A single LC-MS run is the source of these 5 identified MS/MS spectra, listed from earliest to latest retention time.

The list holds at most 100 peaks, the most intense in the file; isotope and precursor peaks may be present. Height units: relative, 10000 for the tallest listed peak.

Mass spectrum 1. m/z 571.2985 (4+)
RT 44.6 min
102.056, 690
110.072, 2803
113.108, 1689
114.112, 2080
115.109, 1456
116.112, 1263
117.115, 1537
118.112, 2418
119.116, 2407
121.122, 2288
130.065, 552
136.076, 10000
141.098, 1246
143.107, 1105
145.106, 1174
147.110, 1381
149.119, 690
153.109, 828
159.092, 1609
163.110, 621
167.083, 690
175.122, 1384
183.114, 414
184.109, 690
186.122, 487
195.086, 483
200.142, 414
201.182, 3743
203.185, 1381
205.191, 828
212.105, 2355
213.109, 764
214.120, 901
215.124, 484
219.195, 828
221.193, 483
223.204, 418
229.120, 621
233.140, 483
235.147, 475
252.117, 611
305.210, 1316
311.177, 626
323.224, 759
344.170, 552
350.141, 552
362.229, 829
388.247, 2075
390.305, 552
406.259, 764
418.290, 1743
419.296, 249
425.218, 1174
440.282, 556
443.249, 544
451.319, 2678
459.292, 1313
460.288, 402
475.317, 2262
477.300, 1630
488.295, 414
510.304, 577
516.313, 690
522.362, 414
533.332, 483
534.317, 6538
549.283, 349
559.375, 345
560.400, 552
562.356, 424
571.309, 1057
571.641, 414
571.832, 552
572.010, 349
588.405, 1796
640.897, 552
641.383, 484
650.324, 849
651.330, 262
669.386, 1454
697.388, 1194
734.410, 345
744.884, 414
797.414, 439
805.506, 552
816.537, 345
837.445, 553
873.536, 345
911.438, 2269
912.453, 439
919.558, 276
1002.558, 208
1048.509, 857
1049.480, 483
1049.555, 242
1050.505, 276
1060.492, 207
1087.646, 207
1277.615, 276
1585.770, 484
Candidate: [iTRAQ8plex]-TAGYPNVNIHNFTTSWR 99%
Modifications: an iTRAQ 8-plex tag on the N-terminus; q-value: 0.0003; Order not shown by the fragments: N6-I9, T14-W16
Interpreted peaks:
y(1)	175.122
y(4)	549.283
y(5)	650.324
y(6)	797.414
y(7)	911.438
y(8)	1048.509
y(12)²⁺	744.884
y(13)	1585.770
b(1)	406.259
b(2)	477.300
b(3)	534.317
b(4)	697.388
y(2)-NH3	344.170
b(2)-H2O	459.292
b(3)-H2O	516.313
int PNVN	425.218
immonium H	110.072
immonium Y	136.076
immonium W	159.092
tag reporter	113.108
tag reporter	114.112
tag reporter	115.109
tag reporter	116.112
tag reporter	117.115
tag reporter	118.112
tag reporter	119.116
tag reporter	121.122
y(5) M+1	651.330

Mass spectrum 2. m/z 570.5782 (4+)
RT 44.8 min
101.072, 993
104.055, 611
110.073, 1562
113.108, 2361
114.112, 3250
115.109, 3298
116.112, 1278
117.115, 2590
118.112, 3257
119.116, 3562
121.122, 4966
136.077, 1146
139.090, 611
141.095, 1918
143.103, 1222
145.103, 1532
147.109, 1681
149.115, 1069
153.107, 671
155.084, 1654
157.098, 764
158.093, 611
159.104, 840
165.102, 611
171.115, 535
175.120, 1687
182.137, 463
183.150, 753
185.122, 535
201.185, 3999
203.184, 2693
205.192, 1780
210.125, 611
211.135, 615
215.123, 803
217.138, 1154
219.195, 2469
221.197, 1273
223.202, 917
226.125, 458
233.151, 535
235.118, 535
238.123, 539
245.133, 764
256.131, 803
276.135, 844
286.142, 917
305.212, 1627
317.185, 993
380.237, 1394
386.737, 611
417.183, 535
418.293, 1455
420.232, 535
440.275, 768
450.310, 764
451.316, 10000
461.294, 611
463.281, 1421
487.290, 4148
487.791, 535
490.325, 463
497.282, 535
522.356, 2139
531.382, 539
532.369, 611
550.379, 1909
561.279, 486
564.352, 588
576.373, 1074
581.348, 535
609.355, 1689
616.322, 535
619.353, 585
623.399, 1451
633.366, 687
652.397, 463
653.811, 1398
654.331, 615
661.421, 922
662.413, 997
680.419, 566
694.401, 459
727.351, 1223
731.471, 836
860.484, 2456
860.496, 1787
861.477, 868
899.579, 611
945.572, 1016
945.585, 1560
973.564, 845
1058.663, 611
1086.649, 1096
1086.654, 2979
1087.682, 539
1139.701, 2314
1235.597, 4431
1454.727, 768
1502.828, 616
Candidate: [iTRAQ8plex]-RGDINLLMLGDPGTAK[iTRAQ8plex] 99%
Modifications: an iTRAQ 8-plex tag on the N-terminus and an iTRAQ 8-plex tag on K16; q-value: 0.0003; Order not shown by the fragments: R1-D3, I4-N5, L9-G10
Interpreted peaks:
y(1)	451.316
y(2)	522.356
y(3)	623.399
y(4)	680.419
b(3)	633.366
b(3)²⁺	317.185
b(5)	860.484
b(6)	973.564
b(6)²⁺	487.290
b(7)	1086.654
b(8)²⁺	609.355
b(10)²⁺	694.401
b(11)	1502.828
y(4)-H2O	662.413
y(5)-H2O²⁺	380.237
a(6)	945.572
a(7)	1058.663
int GDI	286.142
int MLGD	417.183
immonium M	104.055
whole tag	305.212
tag reporter	113.108
tag reporter	114.112
tag reporter	115.109
tag reporter	116.112
tag reporter	117.115
tag reporter	118.112
tag reporter	119.116
tag reporter	121.122
b(6)²⁺ M+1	487.791

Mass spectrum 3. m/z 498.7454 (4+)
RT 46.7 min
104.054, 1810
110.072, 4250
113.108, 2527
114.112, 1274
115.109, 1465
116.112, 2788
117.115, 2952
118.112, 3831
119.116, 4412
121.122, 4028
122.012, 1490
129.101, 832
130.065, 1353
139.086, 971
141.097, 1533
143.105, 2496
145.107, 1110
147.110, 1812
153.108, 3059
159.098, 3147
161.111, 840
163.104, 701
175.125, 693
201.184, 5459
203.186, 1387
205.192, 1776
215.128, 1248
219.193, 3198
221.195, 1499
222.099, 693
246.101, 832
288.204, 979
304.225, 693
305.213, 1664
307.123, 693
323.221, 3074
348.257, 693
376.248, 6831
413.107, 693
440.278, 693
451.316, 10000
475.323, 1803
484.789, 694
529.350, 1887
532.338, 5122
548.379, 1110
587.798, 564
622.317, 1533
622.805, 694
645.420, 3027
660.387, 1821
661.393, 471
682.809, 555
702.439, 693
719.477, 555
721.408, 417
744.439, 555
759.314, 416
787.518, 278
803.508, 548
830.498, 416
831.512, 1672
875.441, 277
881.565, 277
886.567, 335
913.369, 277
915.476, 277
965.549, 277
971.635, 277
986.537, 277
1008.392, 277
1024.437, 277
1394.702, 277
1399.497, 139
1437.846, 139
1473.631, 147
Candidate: [iTRAQ8plex]-AVGIWHC[Methylthio]GSC[Methylthio]MK[iTRAQ8plex] 99%
Modifications: an iTRAQ 8-plex tag on the N-terminus, methylthio (MMTS) blocking on C7, methylthio (MMTS) blocking on C10 and an iTRAQ 8-plex tag on K12; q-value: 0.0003; Order not shown by the fragments: C7-G8, S9-M11
Interpreted peaks:
y(1)	451.316
y(10)²⁺	759.314
b(1)	376.248
b(2)	475.323
b(3)	532.338
b(4)	645.420
b(5)	831.512
b(6)²⁺	484.789
b(8)²⁺	587.798
b(9)-H2O²⁺	622.317
a(1)	348.257
a(5)	803.508
immonium M	104.054
immonium H	110.072
whole tag	305.213
tag reporter	113.108
tag reporter	114.112
tag reporter	115.109
tag reporter	116.112
tag reporter	117.115
tag reporter	118.112
tag reporter	119.116
tag reporter	121.122

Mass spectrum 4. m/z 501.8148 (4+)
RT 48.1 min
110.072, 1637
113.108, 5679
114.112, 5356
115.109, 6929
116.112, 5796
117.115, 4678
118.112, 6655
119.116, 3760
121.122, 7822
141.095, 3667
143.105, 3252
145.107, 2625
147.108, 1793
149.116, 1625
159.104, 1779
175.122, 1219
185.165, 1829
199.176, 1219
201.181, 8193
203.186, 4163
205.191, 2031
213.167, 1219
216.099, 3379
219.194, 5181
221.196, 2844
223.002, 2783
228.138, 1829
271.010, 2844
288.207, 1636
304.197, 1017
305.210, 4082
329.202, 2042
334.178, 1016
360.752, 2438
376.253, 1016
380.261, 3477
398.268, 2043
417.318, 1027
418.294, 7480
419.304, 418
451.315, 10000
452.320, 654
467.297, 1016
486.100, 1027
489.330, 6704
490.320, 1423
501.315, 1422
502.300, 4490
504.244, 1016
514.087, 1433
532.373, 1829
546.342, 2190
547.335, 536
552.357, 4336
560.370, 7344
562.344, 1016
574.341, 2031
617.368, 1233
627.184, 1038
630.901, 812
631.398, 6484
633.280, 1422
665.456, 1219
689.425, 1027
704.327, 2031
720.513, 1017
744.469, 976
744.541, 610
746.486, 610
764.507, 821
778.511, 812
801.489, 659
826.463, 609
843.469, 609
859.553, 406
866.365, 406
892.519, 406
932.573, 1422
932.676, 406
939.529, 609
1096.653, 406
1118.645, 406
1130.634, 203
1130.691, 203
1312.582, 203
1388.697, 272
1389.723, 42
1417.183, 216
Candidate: [iTRAQ8plex]-IAAAILNTPDLRK[iTRAQ8plex] 99%
Modifications: an iTRAQ 8-plex tag on the N-terminus and an iTRAQ 8-plex tag on K13; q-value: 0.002; Order not shown by the fragments: N7-T8, P9-D10, L11-R12
Interpreted peaks:
y(1)	451.315
y(3)²⁺	360.752
y(5)	932.573
y(7)²⁺	574.341
b(1)	418.294
b(2)	489.330
b(3)	560.370
b(4)	631.398
y(7)-NH3	1130.634
a(3)	532.373
whole tag	305.210
tag reporter	113.108
tag reporter	114.112
tag reporter	115.109
tag reporter	116.112
tag reporter	117.115
tag reporter	118.112
tag reporter	119.116
tag reporter	121.122
y(1) M+1	452.320

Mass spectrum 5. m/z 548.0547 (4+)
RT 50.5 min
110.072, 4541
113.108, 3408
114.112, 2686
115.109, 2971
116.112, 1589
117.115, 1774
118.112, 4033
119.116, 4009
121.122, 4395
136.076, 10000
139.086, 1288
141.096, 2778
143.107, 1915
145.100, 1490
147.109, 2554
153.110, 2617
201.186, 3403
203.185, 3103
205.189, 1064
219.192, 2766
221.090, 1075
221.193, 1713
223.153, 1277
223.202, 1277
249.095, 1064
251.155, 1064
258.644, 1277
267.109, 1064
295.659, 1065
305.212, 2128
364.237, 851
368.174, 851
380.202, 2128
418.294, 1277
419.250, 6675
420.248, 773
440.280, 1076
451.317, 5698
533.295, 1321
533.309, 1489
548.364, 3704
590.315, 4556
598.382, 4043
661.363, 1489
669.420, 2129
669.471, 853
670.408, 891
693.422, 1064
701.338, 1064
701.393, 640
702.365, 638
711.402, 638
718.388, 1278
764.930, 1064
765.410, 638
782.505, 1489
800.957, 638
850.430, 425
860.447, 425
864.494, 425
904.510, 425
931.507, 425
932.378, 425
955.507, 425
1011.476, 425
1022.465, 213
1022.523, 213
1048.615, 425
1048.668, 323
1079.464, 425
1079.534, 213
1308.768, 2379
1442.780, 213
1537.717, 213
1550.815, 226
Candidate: [iTRAQ8plex]-NNGAGYFLEHLAFK[iTRAQ8plex] 99%
Modifications: an iTRAQ 8-plex tag on the N-terminus and an iTRAQ 8-plex tag on K14; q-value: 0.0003; Order not shown by the fragments: F7-L8, E9-H10
Interpreted peaks:
y(1)	451.317
y(2)	598.382
y(3)	669.420
y(4)	782.505
y(6)	1048.615
y(8)	1308.768
y(10)²⁺	764.930
b(1)	419.250
b(2)	533.295
b(3)	590.315
b(4)	661.363
b(5)	718.388
b(5)-NH3	701.338
b(7)-NH3	1011.476
int GY	221.090
int EH-H2O	249.095
int EH	267.109
immonium H	110.072
immonium Y	136.076
whole tag	305.212
tag reporter	113.108
tag reporter	114.112
tag reporter	115.109
tag reporter	116.112
tag reporter	117.115
tag reporter	118.112
tag reporter	119.116
tag reporter	121.122

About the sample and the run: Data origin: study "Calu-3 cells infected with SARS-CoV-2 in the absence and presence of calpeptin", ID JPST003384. The sample was sourced from Homo sapiens. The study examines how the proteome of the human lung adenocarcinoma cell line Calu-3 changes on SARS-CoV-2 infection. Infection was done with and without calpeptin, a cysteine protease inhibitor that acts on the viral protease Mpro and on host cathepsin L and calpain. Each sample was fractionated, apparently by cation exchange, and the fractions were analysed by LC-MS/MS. Cell lysate proteins digested and fractionated (apparently cation exchange, CEX fractions); 85 min LC gradient on a TripleTOF 5600. Conditions of this sample: strain: Calu-3; material: cells. Proteins were proteolysed with trypsin. Recorded on TripleTOF 5600.